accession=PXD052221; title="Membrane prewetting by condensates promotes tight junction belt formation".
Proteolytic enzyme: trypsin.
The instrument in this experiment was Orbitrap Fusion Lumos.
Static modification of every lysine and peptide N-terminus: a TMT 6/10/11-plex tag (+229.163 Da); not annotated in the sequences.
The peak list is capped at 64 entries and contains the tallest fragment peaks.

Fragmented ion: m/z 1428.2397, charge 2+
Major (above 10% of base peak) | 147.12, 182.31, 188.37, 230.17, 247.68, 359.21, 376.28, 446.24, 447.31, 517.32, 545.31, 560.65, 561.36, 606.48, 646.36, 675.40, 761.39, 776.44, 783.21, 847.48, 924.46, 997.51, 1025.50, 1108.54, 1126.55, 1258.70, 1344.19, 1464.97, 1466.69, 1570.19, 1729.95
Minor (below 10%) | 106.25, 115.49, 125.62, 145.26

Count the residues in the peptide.
Peptide length = 23 residues.

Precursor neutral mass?
The value is 2854.465 Da, the product of (m/z − 1.00728) and 2.

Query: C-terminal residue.
Lysine (K).

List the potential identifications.
1. ESVTDYTTPSSSLPNTVATNNAK (confidence 0.99)

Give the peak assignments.
| m/z | ion |
|---|---|
| 761.39 | b5 |
| 1258.70 | y10 |
| 1025.50 | b7 |
| 847.48 | y6 |
| 924.46 | b6 |
| 230.17 | intact tag |
| 517.32 | a3 |
| 1126.55 | b8 |
| 359.21 | b1 |
| 776.44 | y5 |
| 376.28 | y1 |
| 1108.54 | b8-H2O |
| 446.24 | b2 |
| 545.31 | b3 |
| 675.40 | y4 |
| 447.31 | y2 |
| 646.36 | b4 |
| 1466.69 | b12-H2O |
| 997.51 | a7 |
| 561.36 | y3 |

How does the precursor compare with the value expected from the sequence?
With a calculated m/z of 1428.2374, the error comes to +1.6 ppm.

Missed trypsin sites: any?
There are none.

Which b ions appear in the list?
b1, b2, b3, b4, b5, b6, b7 and b8.

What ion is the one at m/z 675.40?
For m/z 675.40, the assignment is y4: the last 4 residues (NNAK), charge 1+.